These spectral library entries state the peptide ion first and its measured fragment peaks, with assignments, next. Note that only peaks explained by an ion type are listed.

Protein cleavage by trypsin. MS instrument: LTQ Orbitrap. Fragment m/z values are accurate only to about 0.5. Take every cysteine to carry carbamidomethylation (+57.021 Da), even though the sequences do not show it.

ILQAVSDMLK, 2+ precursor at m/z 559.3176
<pre>
199.24=13% "a2"
227.29=19% "b2"
355.39=19% "b3"
426.36=16% "b4"
446.37=68% "y8++"
506.32=25% "y4"
525.40=33% "b5"
526.43=9% "b5 isotope"
593.32=61% "y5"
612.34=20% "b6"
692.52=28% "y6"
709.37=15% "b7-H2O"
763.41=72% "y7"
764.33=13% "y7 isotope"
874.57=12% "y8-NH3"
891.53=100% "y8"
971.58=50% "b9"
</pre>
Confidence: 99%

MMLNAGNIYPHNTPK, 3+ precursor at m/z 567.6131
<pre>
235.16=5% "a2"
263.09=9% "b2"
376.35=3% "b3"
428.97=6% "y7++"
490.32=2% "b4"
542.40=3% "y9++"
561.36=24% "b5"
606.51=11% "y11++"
663.43=20% "y12++"
693.65=10% "y6"
720.06=100% "y13++"
785.70=25% "y14++"
845.35=3% "b8"
856.54=3% "y7"
</pre>
Confidence: 99%

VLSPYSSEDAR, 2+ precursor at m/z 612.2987
<pre>
213.17=4% "b2"
246.33=6% "y2"
300.33=9% "b3"
462.91=13% "y8++"
497.33=22% "y9-H2O++"
506.41=48% "y9++"
577.22=3% "y5"
603.25=100% "p-H2O++"
664.46=3% "y6"
924.47=35% "y8"
978.53=9% "b9"
1011.47=39% "y9"
</pre>
Confidence: 99%

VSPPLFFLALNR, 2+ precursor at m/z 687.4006
<pre>
594.46=100% "y10++"
678.64=9% "p-H2O++"
972.57=1% "b9"
1085.70=2% "b10"
1187.59=3% "y10"
</pre>
Confidence: 99%